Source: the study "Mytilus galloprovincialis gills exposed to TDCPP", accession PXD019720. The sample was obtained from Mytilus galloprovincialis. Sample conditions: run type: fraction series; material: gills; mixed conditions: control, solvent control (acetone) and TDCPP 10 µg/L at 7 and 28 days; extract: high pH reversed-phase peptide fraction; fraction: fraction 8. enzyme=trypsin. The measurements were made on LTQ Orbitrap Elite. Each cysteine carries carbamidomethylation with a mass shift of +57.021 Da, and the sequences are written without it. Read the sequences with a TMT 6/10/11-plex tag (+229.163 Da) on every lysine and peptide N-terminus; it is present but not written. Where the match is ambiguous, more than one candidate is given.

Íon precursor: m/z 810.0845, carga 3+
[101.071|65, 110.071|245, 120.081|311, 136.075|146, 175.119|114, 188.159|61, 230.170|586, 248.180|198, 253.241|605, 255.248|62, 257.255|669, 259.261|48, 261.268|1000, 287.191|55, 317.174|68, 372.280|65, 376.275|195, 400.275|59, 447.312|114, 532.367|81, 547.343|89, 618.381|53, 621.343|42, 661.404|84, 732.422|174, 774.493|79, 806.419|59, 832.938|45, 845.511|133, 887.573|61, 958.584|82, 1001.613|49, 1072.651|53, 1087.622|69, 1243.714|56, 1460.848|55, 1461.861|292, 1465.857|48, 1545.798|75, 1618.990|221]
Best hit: DLYANTVLSGGTTMFPGIADR
Assignment confidence: 60%
Peaks accounted for:
[101.071|65 <unknown>, 110.071|245 <unknown>, 120.081|311 <Imm-F>, 136.075|146 <Imm-Y>, 175.119|114 <y1>, 188.159|61 <unknown>, 230.170|586 <intact tag>, 248.180|198 <unknown>, 253.241|605 <unknown>, 255.248|62 <unknown>, 257.255|669 <unknown>, 259.261|48 <unknown>, 261.268|1000 <unknown>, 287.191|55 <unknown>, 317.174|68 <unknown>, 372.280|65 <unknown>, 376.275|195 <unknown>, 400.275|59 <unknown>, 447.312|114 <unknown>, 532.367|81 <unknown>, 547.343|89 <unknown>, 618.381|53 <unknown>, 621.343|42 <b3>, 661.404|84 <unknown>, 732.422|174 <unknown>, 774.493|79 <unknown>, 806.419|59 <b5>, 832.938|45 <unknown>, 845.511|133 <unknown>, 887.573|61 <unknown>, 958.584|82 <unknown>, 1001.613|49 <unknown>, 1072.651|53 <unknown>, 1087.622|69 <unknown>, 1243.714|56 <unknown>, 1460.848|55 <unknown>, 1461.861|292 <unknown>, 1465.857|48 <unknown>, 1545.798|75 <unknown>, 1618.990|221 <unknown>]